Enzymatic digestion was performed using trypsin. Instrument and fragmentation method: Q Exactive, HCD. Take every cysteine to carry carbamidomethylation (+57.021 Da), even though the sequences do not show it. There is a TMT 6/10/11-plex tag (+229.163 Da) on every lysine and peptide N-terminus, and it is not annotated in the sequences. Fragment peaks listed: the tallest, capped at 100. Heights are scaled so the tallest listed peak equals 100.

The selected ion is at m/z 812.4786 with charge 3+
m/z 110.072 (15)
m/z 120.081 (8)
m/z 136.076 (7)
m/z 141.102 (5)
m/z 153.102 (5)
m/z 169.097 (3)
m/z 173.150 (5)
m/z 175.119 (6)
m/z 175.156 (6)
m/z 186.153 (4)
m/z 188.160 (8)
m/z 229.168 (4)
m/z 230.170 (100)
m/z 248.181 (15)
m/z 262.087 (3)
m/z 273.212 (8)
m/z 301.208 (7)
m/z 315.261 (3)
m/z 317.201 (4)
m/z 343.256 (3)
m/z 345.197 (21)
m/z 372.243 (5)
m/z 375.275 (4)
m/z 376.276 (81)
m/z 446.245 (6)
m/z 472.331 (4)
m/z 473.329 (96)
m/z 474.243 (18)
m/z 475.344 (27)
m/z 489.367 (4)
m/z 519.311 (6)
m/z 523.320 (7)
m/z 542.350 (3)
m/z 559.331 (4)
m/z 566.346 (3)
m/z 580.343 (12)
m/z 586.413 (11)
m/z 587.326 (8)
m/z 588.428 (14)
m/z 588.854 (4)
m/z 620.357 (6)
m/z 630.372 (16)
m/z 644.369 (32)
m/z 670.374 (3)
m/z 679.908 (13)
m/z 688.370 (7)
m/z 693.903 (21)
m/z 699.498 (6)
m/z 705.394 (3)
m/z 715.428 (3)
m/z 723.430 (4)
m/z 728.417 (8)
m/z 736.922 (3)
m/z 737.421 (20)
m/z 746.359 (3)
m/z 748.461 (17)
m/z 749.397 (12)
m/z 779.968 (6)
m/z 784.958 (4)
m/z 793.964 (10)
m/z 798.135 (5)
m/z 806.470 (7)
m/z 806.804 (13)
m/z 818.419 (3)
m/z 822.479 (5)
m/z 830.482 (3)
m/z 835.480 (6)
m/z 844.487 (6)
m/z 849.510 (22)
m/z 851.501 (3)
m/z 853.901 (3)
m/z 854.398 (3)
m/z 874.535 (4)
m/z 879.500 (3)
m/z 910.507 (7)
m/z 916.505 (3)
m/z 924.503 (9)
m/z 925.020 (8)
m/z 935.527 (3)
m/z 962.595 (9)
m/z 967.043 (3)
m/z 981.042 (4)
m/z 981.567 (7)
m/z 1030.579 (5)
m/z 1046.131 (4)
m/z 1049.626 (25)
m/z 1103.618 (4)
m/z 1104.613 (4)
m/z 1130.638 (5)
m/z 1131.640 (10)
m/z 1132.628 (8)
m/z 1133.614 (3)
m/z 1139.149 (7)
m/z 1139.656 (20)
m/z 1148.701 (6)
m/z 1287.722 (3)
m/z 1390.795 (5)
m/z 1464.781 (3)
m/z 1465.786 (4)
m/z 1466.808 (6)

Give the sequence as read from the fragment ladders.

The neutral mass is 2434.414 Da for the 3+ precursor at m/z 812.4786.

y ions, from the C-terminus, starting at water plus a proton (19.018):
y1 376.276: +357.258 = K(+229.16)
y2 475.344: +99.068 = V
y3 588.428: +113.084 = L/I
y4 748.461: +160.033 = C(+57.02)
y5 849.510: +101.049 = T
y6 962.595: +113.085 = L/I
y7 1049.626: +87.031 = S
y8 1148.701: +99.075 = V
y10 1390.795: +242.094 = a mass that would fit N + Q
Remainder from the last y ion to MH+: 1044.63 = a gap (residues unknown)

b ladder from the N-terminus, baseline proton = 1.007:
b1 345.197: +344.190 = D with the terminal +229.16
b2 474.243: +129.046 = E
b3 587.326: +113.083 = L/I
b4 688.370: +101.044 = T
b? 1287.722: +599.352 = a gap (residues unknown)

Given the precursor mass, the b ion at 688.370 and the y ion at 1390.795 break bonds that are 357.26 apart: K(+229.16)

What the steps support is DELTK{242.094}VSLTCLVK; they leave the rest open. Any L could be I.

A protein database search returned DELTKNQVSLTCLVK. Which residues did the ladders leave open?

242.094: NQ, 242.102 by calculation
Total: 2434.407 Da calculated, 2434.414 Da from the precursor.

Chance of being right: 99%
Fragment matches:
230.170 tag ion
376.276 y(1)
644.369 b(7) 2+
475.344 y(2)
1049.626 y(7)
849.510 y(5)
693.903 b(8) 2+
345.197 b(1)
737.421 b(9) 2+
474.243 b(2)
748.461 y(4)
630.372 y(9)-NH3 2+
588.428 y(3)
806.804 parent-NH3 3+
580.343 b(6) 2+
793.964 b(10) 2+
962.595 y(6)
924.503 b(12) 2+
728.417 b(9)-H2O 2+
587.326 b(3)
806.470 parent-H2O 3+
523.320 b(5) 2+
688.370 b(4)
844.487 b(11) 2+
1148.701 y(8)
835.480 b(11)-H2O 2+
446.245 a(2)
1030.579 b(14) 2+
1390.795 y(10)
1046.131 y(14) 2+
559.331 a(3)
874.535 y(11) 2+
317.201 a(1)
784.958 b(10)-H2O 2+
981.042 b(13) 2+
566.346 y(8)-NH3 2+
1287.722 b(7)
262.087 internal-TC